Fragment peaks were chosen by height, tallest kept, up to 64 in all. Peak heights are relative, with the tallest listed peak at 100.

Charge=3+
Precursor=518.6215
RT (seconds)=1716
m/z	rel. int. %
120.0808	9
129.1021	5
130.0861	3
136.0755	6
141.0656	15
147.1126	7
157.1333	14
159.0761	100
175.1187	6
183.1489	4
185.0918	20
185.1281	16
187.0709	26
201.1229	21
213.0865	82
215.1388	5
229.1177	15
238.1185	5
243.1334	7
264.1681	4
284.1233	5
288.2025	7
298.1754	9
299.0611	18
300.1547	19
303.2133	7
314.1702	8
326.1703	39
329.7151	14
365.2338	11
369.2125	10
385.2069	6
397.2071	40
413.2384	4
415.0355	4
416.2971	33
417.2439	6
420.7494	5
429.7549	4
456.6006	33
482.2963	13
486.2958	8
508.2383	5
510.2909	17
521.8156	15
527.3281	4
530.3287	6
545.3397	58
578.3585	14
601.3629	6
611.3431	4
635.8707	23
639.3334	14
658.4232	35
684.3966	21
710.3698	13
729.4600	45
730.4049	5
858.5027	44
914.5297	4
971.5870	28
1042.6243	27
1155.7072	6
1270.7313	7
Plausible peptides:
1) DAPDIALQ(+0.98)AIELRK | 0.99
Molecular formula: C68H116N18O23
Calculated mass: 1552.8461 Da
Bonds covered: 12 of 13
From protein: F420-non-reducing hydrogenase subunit A (mvhA, Q50783)
Observed mass: 1552.843 Da
Order taken from the database: D1-A2
Matched peaks: 159.0761: a2, 213.0865: internal PD, 545.3397: y4, 729.4600: y6, 858.5027: y7, 397.2071: internal APDI, 326.1703: internal PDI, 658.4232: y5, 416.2971: y3, 456.6006: y12+++, 971.5870: y8, 1042.6243: y9, 187.0709: b2, 635.8707: y11++, 201.1229: internal DI-CO, 684.3966: y12++, 185.0918: internal PD-CO, 300.1547: internal DIA, 510.2909: internal PDIAL, 185.1281: internal IA, 521.8156: y9++, 229.1177: internal DI, 329.7151: y5++, 157.1333: internal IA-CO, 578.3585: y10++, 639.3334: internal PDIALQ(+0.98), 365.2338: y6++, 314.1702: internal ALQ(+0.98), 486.2958: y8++, 1270.7313: y11, 147.1126: y1, 243.1334: internal LQ(+0.98), 303.2133: y2, 1155.7072: y10, 385.2069: internal ALQ(+0.98)A, 129.1021: y1-H2O, 215.1388: internal LQ(+0.98)-CO, 420.7494: y7-H2O++, 284.1233: b3, 264.1681: y4-H2O++, 527.3281: y4-H2O, 413.2384: internal DIAL, 429.7549: y7++, 130.0861: y1-NH3

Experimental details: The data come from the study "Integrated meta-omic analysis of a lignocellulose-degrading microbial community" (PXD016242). Recorded for this sample: organism: SEM1b microbial consortium (Ruminiclostridium thermocellum, Coprothermobacter proteolyticus, Methanothermobacter thermautotrophicus and others); material: cells from culture; medium: spruce cellulose medium; time: 18 h. Peptides were generated by digestion with trypsin. Data were collected with HCD fragmentation on Q Exactive.